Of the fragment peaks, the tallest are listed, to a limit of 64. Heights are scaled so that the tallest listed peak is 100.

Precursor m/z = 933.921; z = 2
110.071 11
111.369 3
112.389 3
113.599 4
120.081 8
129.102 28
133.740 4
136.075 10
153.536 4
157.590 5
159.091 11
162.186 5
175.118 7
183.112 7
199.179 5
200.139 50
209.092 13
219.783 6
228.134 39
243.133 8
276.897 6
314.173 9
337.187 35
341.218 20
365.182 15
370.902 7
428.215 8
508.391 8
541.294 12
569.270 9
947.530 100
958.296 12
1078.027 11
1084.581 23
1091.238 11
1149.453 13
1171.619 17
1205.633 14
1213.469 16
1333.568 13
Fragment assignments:
1213.469: y9
228.134: b2
341.218: b3
541.294: b5
1149.453: y9-CH4SO
200.139: a2
314.173: LEA internal
428.215: EALN internal
110.071: immonium H
120.081: immonium F
136.075: immonium Y
Likeliest peptide: NLLEALNDQM(+15.99)NHEYF
Estimated probability: 0.70
Not ruled out: something unlisted [0.30]

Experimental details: The biological source of the sample is Staphylococcus aureus. The peptides result from digestion with trypsin. Spectra were acquired on Orbitrap Fusion Lumos.